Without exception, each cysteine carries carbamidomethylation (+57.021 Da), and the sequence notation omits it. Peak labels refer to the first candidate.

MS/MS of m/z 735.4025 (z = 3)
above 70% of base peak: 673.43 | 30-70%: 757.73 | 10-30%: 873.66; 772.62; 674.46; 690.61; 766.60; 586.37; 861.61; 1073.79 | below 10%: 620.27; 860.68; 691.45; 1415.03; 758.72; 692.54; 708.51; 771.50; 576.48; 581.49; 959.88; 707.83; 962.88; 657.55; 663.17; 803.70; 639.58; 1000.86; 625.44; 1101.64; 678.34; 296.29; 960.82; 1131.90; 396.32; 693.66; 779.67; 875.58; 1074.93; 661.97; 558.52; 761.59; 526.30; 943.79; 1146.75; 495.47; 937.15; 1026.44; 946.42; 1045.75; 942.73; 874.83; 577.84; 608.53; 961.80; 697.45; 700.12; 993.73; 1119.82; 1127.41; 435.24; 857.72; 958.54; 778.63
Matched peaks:
576.48 y5
673.43 y6 +P
772.62 y7 +V
873.66 y8 +T
1073.79 y10 +SL
558.52 b5
657.55 b6 +V
771.50 b7 +N
1131.90 b11
766.60 b15++
639.58 b6-H2O
757.73 b15-H2O++
674.46 y6 M+1
874.83 y8 M+1
1074.93 y10 M+1
Shortlist:
  ISLPFVNSSVSSLTVPSSNIR (near certain)
Modified residues: none; Formula: C97H162N26O32; Precursor error: +0.4 ppm; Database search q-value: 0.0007; Observed mass: 2203.186 Da; Order taken from the database: I1-F5, S8-S11, S12-L13, S17-R21

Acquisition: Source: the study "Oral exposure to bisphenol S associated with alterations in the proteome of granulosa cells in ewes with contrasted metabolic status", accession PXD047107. Taxonomy: Ovis aries. The digestion used trypsin. Data were collected on LTQ Orbitrap Velos. The fragment scans are low resolution (about ±0.5 m/z).